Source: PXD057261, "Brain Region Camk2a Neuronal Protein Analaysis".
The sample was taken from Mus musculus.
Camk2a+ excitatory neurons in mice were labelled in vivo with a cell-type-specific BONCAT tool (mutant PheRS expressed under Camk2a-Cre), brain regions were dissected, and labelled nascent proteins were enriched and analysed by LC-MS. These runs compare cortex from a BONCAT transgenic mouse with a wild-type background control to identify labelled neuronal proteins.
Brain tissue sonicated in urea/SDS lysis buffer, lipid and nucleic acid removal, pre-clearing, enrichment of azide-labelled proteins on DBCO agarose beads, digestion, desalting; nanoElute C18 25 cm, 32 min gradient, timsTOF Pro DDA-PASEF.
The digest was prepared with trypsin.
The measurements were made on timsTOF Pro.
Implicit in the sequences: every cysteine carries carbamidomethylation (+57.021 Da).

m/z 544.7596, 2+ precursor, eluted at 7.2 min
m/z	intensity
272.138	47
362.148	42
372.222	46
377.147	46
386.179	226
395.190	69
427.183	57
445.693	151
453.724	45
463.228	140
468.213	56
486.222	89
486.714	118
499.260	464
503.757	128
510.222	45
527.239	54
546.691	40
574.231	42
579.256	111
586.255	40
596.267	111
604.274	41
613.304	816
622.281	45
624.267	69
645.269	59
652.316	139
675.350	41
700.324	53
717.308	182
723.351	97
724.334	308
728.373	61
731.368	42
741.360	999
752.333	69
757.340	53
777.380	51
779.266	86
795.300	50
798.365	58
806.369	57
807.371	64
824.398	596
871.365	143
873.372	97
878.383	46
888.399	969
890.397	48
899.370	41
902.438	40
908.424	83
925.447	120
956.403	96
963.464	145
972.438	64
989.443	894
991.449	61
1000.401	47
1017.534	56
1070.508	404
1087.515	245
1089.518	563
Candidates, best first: {"VTM(+15.99)QNLND(-18.01)R": "85%", "other": "15%"}
Mods: oxidation on M3 and dehydration on D8 | Chemical formula: C43H73N15O16S | Calculated mass: 1087.5080 Da | Explained intensity: 58% | Bond coverage: 7 of 8 | Precursor neutral mass: 1087.505 Da | Residues whose order the peaks leave open: D8-R9
Fragment assignments: 741.360: y6 | 888.399: y7 | 989.443: y8 | 613.304: y5 | 824.398: y7-64 | 499.260: y4 | 724.334: y6-17 | 386.179: y3 | 871.365: y7-17 | 925.447: y8-64 | 486.714: y8-17^2 | 596.267: y5-17 | 723.351: y6-18 | 486.222: y8-18^2 | 272.138: y2 | 377.147: int. TM(+15.99)Q